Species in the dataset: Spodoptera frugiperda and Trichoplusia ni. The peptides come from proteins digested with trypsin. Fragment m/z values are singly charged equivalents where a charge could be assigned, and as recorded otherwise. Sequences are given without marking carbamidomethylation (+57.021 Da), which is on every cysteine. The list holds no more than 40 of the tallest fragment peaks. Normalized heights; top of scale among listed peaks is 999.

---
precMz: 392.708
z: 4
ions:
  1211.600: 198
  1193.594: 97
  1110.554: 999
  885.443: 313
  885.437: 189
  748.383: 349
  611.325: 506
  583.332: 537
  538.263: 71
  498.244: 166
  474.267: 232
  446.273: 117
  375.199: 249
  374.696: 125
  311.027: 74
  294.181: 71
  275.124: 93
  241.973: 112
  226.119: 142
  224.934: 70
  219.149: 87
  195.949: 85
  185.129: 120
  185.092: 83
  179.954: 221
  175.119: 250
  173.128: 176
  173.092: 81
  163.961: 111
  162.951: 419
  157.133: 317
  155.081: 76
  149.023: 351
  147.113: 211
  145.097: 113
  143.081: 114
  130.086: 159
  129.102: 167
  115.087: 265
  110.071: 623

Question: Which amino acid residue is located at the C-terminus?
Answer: The residue is arginine (R).

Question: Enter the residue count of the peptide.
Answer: Residue count: 14.

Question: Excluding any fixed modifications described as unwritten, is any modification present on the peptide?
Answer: No, nothing to report.

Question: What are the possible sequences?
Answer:
1. LAATTPQHHHVAER (99%)

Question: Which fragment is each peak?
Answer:
* 110.071 = immonium H
* 115.087 = internal AA-CO
* 143.081 = internal AA
* 145.097 = internal AT-CO
* 155.081 = internal AT-H2O
* 157.133 = a2
* 173.092 = internal AT
* 175.119 = y1
* 185.129 = b2
* 226.119 = internal PQ
* 275.124 = internal HH
* 374.696 = y6^2
* 375.199 = y3
* 474.267 = y4
* 498.244 = y8-H2O^2
* 611.325 = y5
* 748.383 = y6
* 885.443 = y7
* 1110.554 = y9
* 1211.600 = y10

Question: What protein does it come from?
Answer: Moesin/ezrin/radixin homolog 1 (LOC118268601, A0A9R0EC60, Spodoptera frugiperda), residues 475 to 488; the same sequence is also encoded elsewhere (other genes: 2).

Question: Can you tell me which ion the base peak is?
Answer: It is y9 at m/z 1110.554: the last 9 residues (PQHHHVAER), charge 1+.

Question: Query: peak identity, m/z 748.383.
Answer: m/z 748.383 is identified as y6, representing the last 6 residues (HHVAER), charge 1+.